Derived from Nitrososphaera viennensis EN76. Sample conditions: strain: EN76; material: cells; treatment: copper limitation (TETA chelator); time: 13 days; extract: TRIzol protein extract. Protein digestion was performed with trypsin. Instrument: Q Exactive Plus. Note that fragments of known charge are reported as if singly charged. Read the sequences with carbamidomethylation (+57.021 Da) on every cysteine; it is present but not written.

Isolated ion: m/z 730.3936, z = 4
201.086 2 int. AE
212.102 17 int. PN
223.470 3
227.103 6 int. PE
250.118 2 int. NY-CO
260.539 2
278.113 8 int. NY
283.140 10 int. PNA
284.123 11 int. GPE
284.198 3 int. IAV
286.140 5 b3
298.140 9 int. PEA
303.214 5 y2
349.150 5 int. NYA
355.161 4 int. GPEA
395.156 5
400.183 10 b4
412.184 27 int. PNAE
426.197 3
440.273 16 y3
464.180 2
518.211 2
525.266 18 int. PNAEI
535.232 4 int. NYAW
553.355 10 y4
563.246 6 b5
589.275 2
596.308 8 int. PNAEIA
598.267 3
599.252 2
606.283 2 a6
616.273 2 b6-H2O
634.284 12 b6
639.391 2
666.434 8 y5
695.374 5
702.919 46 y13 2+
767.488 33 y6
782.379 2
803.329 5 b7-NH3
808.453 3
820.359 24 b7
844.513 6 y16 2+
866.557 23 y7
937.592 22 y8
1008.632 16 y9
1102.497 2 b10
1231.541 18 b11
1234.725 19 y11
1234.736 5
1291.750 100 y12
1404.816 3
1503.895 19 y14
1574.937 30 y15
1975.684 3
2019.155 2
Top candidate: ADVNYAWPNAEIAVLGPEAAVTIIHRK
Posterior probability: 99%
Runners-up: none
Mods: none | Molecular formula: C133H208N36O38 | Calculated monoisotopic mass: 2917.5450 Da | Precursor error: +0.1 ppm | Bond coverage: 20 of 26 | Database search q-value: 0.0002 | Source protein: Acetyl-CoA/ propionyl-CoA carboxylase, carboxyltransferase subunit (accB, A0A060HG54) | Residues: 416-442 | Protein's organism: Nitrososphaera viennensis | Stretches of unproven order: A1-V3, P8-A10, P17-E18, R26-K27